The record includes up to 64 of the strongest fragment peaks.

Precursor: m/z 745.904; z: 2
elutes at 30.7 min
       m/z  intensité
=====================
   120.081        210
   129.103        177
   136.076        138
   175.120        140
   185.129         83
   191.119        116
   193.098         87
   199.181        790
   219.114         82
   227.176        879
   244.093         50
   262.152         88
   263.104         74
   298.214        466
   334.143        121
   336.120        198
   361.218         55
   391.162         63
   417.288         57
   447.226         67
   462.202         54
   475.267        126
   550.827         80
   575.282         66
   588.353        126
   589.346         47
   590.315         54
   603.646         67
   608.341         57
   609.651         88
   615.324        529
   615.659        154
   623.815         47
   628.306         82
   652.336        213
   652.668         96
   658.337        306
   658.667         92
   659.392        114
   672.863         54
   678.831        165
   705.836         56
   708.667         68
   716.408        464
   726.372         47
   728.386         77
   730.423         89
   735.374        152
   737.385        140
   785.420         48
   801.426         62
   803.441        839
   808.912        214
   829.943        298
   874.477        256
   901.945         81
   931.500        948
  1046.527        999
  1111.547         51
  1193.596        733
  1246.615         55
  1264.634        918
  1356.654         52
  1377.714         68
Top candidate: ILAFDGASGALNVSR
Conf.: 99%
Modified residues: none | Formula: C65H107N19O21 | Monoisotopic mass: 1489.7889 Da | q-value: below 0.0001 | Protein: LarA-like N-terminal domain-containing protein (SAMN02745219_01411, A0A1M6F9H2) | Protein positions: 427-441 | Residues whose order the peaks leave open: none
Peak identities:
- 1046.527: y11
- 931.500: y10
- 1264.634: y13
- 227.176: b2
- 803.441: y8
- 199.181: a2
- 1193.596: y12
- 298.214: b3
- 716.408: y7
- 874.477: y9
- 120.081: imm. F
- 175.120: y1
- 737.385: parent-NH3++
- 588.353: y5
- 475.267: y4
- 334.143: int(AFD)
- 191.119: int(AF-CO)
- 659.392: y6
- 262.152: y2
- 185.129: int(LA)
- 219.114: int(AF)
- 263.104: int(FD)
- 1377.714: y14
- 447.226: int(LAFD)
- 391.162: int(AFDG)
- 361.218: y3
- 1246.615: y13-H2O
- 244.093: int(DGA)
- 623.815: y13-H2O++

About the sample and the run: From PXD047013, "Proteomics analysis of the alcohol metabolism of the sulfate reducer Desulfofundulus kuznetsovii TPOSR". Biological source: Desulfofundulus sp. TPOSR. Recorded for this sample: strain: TPOSR (DSM 110707); genome: GCF_011393055.1; material: cells; treatment: lactate (20 mM) as electron donor; time: mid-exponential phase. The sample was digested using trypsin. The mass spectrometer used was Orbitrap Exploris 480, with HCD as the fragmentation method.